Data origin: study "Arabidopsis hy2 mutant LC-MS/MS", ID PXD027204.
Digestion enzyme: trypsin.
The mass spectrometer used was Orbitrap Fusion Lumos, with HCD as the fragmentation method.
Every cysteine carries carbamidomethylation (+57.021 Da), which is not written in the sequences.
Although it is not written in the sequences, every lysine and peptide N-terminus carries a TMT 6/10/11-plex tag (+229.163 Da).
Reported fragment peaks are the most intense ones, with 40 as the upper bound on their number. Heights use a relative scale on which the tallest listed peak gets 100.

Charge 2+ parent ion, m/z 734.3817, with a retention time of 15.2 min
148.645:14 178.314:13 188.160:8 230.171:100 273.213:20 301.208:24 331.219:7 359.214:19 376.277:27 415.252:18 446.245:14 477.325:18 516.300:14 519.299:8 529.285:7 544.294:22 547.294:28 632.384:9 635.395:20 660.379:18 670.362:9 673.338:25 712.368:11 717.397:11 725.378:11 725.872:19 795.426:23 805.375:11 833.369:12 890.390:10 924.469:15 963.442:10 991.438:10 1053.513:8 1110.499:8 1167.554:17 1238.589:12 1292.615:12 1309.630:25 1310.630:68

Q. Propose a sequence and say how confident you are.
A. ANEECGTTK
Estimated confidence: almost certain, 99%

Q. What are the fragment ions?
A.
230.17,whole tag
273.21,a(1)
301.21,b(1)
376.28,y(1)
415.25,b(2)
477.33,y(2)
516.30,a(3)
544.29,b(3)
635.40,y(4)
673.34,b(4)
725.38,precursor-18(2+)
725.87,precursor-17(2+)
795.43,y(5)
805.38,a(5)
833.37,b(5)
890.39,b(6)
924.47,y(6)
963.44,a(7)
991.44,b(7)
1053.51,y(7)
1167.55,y(8)

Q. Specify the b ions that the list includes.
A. b1, b2, b3, b4, b5, b6 and b7.